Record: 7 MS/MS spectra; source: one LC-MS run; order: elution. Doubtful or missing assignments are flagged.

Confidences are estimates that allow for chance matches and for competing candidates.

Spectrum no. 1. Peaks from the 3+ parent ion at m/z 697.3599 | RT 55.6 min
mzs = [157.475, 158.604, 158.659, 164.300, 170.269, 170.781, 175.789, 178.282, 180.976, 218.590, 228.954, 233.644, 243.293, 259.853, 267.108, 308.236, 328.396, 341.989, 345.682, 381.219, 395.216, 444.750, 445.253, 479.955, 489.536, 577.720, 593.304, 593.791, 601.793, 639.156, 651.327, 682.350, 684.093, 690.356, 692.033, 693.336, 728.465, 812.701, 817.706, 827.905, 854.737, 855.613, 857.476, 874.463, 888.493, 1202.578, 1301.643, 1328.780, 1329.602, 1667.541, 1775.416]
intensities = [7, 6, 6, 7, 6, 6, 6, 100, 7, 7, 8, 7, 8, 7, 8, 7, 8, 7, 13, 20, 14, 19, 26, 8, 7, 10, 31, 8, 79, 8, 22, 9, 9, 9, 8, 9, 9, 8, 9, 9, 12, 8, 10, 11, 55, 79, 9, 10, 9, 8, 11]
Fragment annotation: 1202.58 -> y10; 601.79 -> y10++; 1301.64 -> y11 +V; 651.33 -> y11++; 267.11 -> b2 +EH; 593.30 -> b5 +VIN; 690.36 -> b6 +P; 345.68 -> b6++; 395.22 -> b7++ +V; 888.49 -> b8 +V; 444.75 -> b8++
Top candidate: EHVINPVVPEELIDEETK
ID confidence: 0.90
Mods: none
Protein match: S-adenosylmethionine synthase (metK, P54419)
Protein's organism: Bacillus subtilis
Residues the ladder does not order: E1-H2, V3-N5, P9-K18

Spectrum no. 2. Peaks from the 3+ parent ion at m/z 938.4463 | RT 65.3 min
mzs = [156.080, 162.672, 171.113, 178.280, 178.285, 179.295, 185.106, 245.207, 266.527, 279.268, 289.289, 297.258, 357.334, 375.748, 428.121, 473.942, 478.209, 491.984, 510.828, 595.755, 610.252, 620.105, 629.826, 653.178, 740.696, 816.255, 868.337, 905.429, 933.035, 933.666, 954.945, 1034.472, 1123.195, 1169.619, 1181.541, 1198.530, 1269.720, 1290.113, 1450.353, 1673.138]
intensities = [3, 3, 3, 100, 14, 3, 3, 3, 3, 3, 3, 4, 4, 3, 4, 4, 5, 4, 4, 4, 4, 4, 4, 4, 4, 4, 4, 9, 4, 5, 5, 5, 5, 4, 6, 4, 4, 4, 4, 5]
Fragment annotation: 478.21 -> y3 +EC[+71.0371]R; 905.43 -> y7; 1034.47 -> y8 +E; 1181.54 -> y9 +F; 171.11 -> b2 +VA; 954.95 -> b17++
Top candidate: VASGM[+15.9949]ELSLKQEDVEFEGWAIEC[+71.0371]R
ID confidence: 0.60

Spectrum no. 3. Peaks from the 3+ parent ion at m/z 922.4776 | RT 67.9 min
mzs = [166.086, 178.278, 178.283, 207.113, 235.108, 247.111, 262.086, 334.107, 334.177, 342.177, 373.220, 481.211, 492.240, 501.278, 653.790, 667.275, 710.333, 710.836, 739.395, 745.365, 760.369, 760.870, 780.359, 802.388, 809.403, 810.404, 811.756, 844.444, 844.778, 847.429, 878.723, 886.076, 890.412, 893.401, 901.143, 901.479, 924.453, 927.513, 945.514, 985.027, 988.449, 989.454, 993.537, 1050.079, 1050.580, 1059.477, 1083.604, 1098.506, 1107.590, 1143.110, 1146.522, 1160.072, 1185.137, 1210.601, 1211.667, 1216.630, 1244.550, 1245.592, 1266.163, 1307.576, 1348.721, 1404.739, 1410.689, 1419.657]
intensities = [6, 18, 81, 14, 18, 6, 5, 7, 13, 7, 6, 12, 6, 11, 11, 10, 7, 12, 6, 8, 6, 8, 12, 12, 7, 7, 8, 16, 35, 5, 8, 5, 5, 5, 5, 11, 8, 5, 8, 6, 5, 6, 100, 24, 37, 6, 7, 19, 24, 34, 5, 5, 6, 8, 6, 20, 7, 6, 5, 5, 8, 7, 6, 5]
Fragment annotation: 927.51 -> y8; 1083.60 -> y10 +GV; 1211.67 -> y11 +Q; 1348.72 -> y12 +H; 993.54 -> y19++; 1050.08 -> y20++ +L; 1107.59 -> y21++ +D; 1143.11 -> y22++ +A; 1216.63 -> y23++ +M(+15.99); 1266.16 -> y24++ +V; 844.44 -> y24+++; 235.11 -> b2 +SF; 334.18 -> b3 +V; 481.21 -> b4 +M(+15.99); 667.28 -> b6 +AD; 780.36 -> b7 +L; 985.03 -> y19-NH3++; 207.11 -> a2; 901.14 -> prec-CH4SO+++; 334.11 -> internal M(+15.99)AD; 342.18 -> internal QGVG; 844.78 -> y24+++ iso1; 901.48 -> prec-CH4SO+++ iso1; 1050.58 -> y20++ iso1
Top candidate: SFVM(+15.99)ADLPGLIEGAHQGVGLGHQFLR
ID confidence: 0.90
Mods: oxidation on M4
Protein match: GTPase Obg (obg, P20964)
Protein's organism: Bacillus subtilis
Residues the ladder does not order: S1-F2, P8-A14, G17-V18, G19-R26

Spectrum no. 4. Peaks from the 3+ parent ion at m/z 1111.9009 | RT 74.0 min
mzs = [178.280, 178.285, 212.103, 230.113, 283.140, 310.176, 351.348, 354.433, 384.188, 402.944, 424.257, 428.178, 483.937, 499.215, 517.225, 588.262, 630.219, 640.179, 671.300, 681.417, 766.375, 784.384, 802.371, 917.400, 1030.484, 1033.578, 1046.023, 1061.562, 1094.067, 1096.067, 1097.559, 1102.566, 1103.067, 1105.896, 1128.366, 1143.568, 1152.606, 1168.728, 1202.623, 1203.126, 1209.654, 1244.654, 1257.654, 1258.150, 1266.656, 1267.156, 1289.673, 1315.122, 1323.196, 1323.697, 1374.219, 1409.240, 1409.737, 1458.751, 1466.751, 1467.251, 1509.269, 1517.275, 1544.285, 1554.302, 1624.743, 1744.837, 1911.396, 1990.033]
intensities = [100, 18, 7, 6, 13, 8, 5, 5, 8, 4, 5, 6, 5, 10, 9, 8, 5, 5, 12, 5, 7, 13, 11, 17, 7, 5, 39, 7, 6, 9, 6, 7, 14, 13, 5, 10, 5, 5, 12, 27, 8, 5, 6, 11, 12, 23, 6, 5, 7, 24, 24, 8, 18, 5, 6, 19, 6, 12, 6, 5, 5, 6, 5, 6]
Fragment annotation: 310.18 -> y2 +YK; 802.37 -> y7; 917.40 -> y8 +D; 1030.48 -> y9 +I; 1143.57 -> y10 +L; 1046.02 -> y18++; 1102.57 -> y19++ +L; 1202.62 -> y21++ +SL; 1323.20 -> y23++ +IQ; 1409.24 -> y25++ +AT; 1466.75 -> y26++ +D; 1517.28 -> y27++ +T; 230.11 -> b3 +AGT; 517.23 -> b6 +ATD; 588.26 -> b7 +A; 1096.07 -> b21++; 1152.61 -> b22++ +L; 1266.66 -> b24++ +ID; 1544.29 -> y28-NH3++; 212.10 -> b3-H2O; 283.14 -> b4-H2O; 384.19 -> b5-H2O; 499.22 -> b6-H2O; 671.30 -> b8-H2O; 784.38 -> b9-H2O; 1257.65 -> b24-H2O++; 1258.15 -> b24-NH3++; 1105.90 -> prec-H2O+++; 1103.07 -> y19++ iso1; 1203.13 -> y21++ iso1; 1267.16 -> b24++ iso1; 1409.74 -> y25++ iso1; 1467.25 -> y26++ iso1
Top candidate: AGTATDATIQSLLPHLEKDDILIDGGNTYYK
ID confidence: 0.99
Mods: none
Protein match: 6-phosphogluconate dehydrogenase, NADP(+)-dependent, decarboxylating (gndA, P80859)
Protein's organism: Bacillus subtilis
Residues the ladder does not order: A1-T3, I9-Q10, S11-L12, P14-I21, G25-Y29, Y30-K31

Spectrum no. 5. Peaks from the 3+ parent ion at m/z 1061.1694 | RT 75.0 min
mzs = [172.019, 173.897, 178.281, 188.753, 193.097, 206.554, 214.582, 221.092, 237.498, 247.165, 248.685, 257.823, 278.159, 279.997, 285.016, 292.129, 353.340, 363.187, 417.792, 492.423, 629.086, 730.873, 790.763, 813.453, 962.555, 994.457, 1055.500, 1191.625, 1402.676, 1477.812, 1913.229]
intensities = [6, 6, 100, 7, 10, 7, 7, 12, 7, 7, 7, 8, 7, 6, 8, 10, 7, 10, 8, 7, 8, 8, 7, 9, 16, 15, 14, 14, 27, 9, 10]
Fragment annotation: 363.19 -> y3 +TDK; 962.56 -> y8; 1191.63 -> y10 +DN; 221.09 -> b2 +GY; 292.13 -> b3 +A; 193.10 -> a2; 1055.50 -> prec-NH3+++
Top candidate: GYASPYM(+15.99)VTDSDKM(+15.99)EAVLDNPYILITDK
ID confidence: 0.60

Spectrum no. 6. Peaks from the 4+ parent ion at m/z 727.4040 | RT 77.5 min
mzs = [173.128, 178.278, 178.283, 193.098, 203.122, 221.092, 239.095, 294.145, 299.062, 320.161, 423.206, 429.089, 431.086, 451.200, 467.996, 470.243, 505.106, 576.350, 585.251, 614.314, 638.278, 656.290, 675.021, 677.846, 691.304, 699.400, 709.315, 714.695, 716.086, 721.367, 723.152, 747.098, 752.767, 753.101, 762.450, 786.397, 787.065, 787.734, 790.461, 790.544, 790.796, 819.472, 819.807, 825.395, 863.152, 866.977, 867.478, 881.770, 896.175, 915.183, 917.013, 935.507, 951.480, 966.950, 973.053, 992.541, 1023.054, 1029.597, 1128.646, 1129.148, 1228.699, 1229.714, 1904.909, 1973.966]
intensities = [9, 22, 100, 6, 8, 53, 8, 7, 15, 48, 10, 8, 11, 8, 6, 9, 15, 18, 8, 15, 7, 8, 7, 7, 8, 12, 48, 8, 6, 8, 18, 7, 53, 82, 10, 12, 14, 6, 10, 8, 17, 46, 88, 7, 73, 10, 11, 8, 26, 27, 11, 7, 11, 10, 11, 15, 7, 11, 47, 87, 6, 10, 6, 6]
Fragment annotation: 576.35 -> y5; 762.45 -> y7 +SV; 992.54 -> y9 +ET; 866.98 -> y16++; 973.05 -> y18++ +LV; 1029.60 -> y19++ +L; 1128.65 -> y21++ +PT; 752.77 -> y21+++; 790.46 -> y22+++ +I; 1228.70 -> y23++ +S; 819.47 -> y23+++; 863.15 -> y24+++ +M; 896.18 -> y25+++ +V; 915.18 -> y26+++ +G; 221.09 -> b2 +YG; 320.16 -> b3 +V; 451.20 -> b4 +M; 193.10 -> a2; 423.21 -> a4; 723.15 -> prec-NH3++++; 753.10 -> y21+++ iso1; 790.80 -> y22+++ iso1; 819.81 -> y23+++ iso1; 867.48 -> y16++ iso1; 1129.15 -> y21++ iso1
Top candidate: YGVMSIPTLLVLKDGEVVETSVGFKPK
ID confidence: 0.90
Mods: none
Protein match: Thioredoxin (trxA, P14949)
Protein's organism: Bacillus subtilis
Residues the ladder does not order: P7-T8, L10-V11, L12-V18, E19-T20, S21-V22, G23-K27

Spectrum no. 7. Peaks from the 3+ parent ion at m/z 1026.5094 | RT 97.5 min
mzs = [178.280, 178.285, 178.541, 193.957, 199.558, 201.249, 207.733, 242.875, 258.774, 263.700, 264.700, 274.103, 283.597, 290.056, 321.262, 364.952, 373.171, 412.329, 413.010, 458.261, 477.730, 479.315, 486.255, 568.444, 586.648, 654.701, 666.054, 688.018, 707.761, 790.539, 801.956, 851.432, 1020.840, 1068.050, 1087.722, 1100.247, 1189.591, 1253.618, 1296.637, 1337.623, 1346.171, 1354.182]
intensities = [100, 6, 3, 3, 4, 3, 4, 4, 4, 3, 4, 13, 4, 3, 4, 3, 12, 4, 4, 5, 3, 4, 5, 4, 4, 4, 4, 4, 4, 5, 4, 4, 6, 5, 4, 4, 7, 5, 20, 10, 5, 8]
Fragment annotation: 1337.62 -> y12; 1296.64 -> y24++; 274.10 -> b3 +SGE; 373.17 -> b4 +V; 486.26 -> b5 +L; 458.26 -> a5; 1020.84 -> prec-NH3+++
Top candidate: SGEVLSQNEIDALLSAISTGEMDAEELKK
ID confidence: 0.60

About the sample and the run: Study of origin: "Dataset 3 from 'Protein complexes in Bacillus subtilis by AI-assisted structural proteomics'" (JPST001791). organism=Bacillus subtilis subsp. subtilis str. 168. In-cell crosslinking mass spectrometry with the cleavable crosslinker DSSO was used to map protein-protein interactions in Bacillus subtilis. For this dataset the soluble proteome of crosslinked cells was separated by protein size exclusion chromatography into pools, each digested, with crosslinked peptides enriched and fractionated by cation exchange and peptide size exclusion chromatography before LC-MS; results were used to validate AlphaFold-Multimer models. Recorded for this sample: strain: 168; material: cells, soluble proteome; treatment: in-cell crosslinking with DSSO; extract: crosslinked peptides enriched by cation exchange and size exclusion chromatography. The digestion used trypsin. Instrument used: Orbitrap Fusion Lumos.